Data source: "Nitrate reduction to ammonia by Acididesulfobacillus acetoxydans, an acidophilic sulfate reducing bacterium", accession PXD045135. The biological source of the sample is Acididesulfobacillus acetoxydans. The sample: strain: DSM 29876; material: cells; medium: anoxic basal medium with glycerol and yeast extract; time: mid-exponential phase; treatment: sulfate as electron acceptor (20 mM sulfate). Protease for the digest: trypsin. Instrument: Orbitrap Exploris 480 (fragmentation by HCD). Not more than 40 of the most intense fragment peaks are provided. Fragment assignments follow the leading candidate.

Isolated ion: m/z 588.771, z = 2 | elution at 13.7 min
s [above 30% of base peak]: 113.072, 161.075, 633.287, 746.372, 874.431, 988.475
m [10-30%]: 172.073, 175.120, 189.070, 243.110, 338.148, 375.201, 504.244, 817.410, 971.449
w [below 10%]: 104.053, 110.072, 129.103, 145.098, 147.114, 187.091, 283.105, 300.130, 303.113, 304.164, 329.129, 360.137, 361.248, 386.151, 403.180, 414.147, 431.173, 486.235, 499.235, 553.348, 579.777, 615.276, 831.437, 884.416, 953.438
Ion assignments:
175.120 → y1 +R
304.164 → y2 +E
375.201 → y3 +A
504.244 → y4 +E
633.287 → y5 +E
746.372 → y6 +I
817.410 → y7 +A
874.431 → y8 +G
988.475 → y9 +N
189.070 → b2 +GM
303.113 → b3 +N
360.137 → b4 +G
431.173 → b5 +A
486.235 → y4-H2O
615.276 → y5-H2O
971.449 → y9-NH3
414.147 → b5-NH3
161.075 → a2
403.180 → a5
172.073 → int NG
243.110 → int NGA
104.053 → immonium M
Suggested sequence: GMNGAIEEAER - near certain
PTMs: none
Molecular formula: C46H77N15O19S
Matched intensity: 79%
Cleavages seen: 9 of 10
From protein: Cysteine synthase (DEACI_2343, A0A8S0XBV4)
Protein's organism: Acididesulfobacillus acetoxydans
Residues the ladder does not order: G1-M2